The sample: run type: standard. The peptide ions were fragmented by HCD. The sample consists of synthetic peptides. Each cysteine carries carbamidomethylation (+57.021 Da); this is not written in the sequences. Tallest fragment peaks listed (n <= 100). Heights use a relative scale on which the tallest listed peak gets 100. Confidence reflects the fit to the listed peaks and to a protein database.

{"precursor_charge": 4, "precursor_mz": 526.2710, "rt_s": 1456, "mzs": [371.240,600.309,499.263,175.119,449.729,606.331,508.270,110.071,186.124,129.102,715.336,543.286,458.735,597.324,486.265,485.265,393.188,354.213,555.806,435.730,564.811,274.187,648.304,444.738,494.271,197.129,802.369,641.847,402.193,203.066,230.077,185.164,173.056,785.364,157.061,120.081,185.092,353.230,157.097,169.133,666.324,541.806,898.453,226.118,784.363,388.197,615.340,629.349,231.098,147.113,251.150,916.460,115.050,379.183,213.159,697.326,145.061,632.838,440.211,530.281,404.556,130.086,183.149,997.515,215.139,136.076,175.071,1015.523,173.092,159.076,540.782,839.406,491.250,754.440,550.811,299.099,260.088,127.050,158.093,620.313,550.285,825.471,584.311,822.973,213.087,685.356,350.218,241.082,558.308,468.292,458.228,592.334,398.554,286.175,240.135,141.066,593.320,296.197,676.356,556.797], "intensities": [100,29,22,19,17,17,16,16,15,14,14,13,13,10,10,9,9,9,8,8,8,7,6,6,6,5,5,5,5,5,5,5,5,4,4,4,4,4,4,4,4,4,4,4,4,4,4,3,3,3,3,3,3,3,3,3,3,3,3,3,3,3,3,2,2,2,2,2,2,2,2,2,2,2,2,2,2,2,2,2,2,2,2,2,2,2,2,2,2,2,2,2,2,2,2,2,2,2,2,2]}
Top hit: EEKAAHHLVLTASDGGDPVR
Match probability: 0.99
Molecular formula: C89H144N28O31 | Theoretical neutral mass: 2101.0552 Da | Precursor error: -0.2 ppm | Share of listed intensity explained: 77% | Cleavages seen: 15 of 19 | Precursor neutral mass: 2101.055 Da | Order taken from the database: E1-A4, A5-H6
Identified fragments: 175.119 is y(1) +R; 274.187 is y(2) +V; 371.240 is y(3) +P; 186.124 is y(3)^2+; 486.265 is y(4) +D; 543.286 is y(5) +G; 600.309 is y(6) +G; 715.336 is y(7) +D; 802.369 is y(8) +S; 458.228 is b(4); 666.324 is b(6) +AH; 402.193 is b(7)^2+ +H; 916.460 is b(8) +L; 458.735 is b(8)^2+; 1015.523 is b(9) +V; 508.270 is b(9)^2+; 564.811 is b(10)^2+ +L; 615.340 is b(11)^2+ +T; 158.093 is y(1)-17; 353.230 is y(3)-18; 354.213 is y(3)-17; 697.326 is y(7)-18; 784.363 is y(8)-18; 241.082 is b(2)-18; 185.092 is b(3)-18^2+; 440.211 is b(4)-18; 648.304 is b(6)-18; 785.364 is b(7)-18; 393.188 is b(7)-18^2+; 898.453 is b(8)-18; 449.729 is b(8)-18^2+; 997.515 is b(9)-18; 499.263 is b(9)-18^2+; 555.806 is b(10)-18^2+; 606.331 is b(11)-18^2+; 641.847 is b(12)-18^2+; 231.098 is a(2); 115.050 is int. GG; 141.066 is int. AS-18; 145.061 is int. DG-28; 159.076 is int. AS; 169.133 is int. PV-28; 173.056 is int. DG; 173.092 is int. TA; 175.071 is int. SD-28; 185.164 is int. LV-28; 197.129 is int. PV; 203.066 is int. SD; 213.087 is int. DP; 213.159 is int. LV; 215.139 is int. LT; 230.077 is int. DGG; 251.150 is int. HL; 260.088 is int. SDG; 286.175 is int. LTA; 350.218 is int. HLV; 110.071 is imm(H)